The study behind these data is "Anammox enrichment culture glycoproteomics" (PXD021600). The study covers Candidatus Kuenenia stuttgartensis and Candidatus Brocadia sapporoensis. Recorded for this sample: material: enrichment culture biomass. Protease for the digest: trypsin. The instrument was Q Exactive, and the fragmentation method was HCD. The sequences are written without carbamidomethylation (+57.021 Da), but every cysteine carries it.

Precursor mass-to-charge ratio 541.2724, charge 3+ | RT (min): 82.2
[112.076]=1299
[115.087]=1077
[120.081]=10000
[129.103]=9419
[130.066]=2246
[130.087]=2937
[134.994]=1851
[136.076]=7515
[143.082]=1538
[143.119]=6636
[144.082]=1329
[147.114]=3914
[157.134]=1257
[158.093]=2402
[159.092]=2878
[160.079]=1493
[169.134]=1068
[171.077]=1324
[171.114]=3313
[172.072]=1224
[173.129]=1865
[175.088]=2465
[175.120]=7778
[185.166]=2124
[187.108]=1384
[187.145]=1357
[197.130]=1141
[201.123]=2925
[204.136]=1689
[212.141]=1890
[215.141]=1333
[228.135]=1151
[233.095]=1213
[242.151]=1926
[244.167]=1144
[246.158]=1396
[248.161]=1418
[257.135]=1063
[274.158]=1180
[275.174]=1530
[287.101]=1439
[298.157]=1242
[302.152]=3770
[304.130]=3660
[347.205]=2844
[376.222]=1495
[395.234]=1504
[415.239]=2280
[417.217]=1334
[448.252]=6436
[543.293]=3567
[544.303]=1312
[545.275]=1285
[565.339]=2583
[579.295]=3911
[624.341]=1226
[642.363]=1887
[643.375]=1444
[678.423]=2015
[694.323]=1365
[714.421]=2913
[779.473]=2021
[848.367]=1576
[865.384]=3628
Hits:
  TW(ox)IQVIGNDMTTAR: fair
Observed mass: 1620.795 Da
Fragment ions: 175.120 = y1, 246.158 = y2, 347.205 = y3, 448.252 = y4, 579.295 = y5, 694.323 = y6, 865.384 = y8, 304.130 = b2, 417.217 = b3, 545.275 = b4, 158.093 = y1-17, 848.367 = y8-17, 287.101 = int(GND), 543.293 = int(W(ox)IQV), 159.092 = W immonium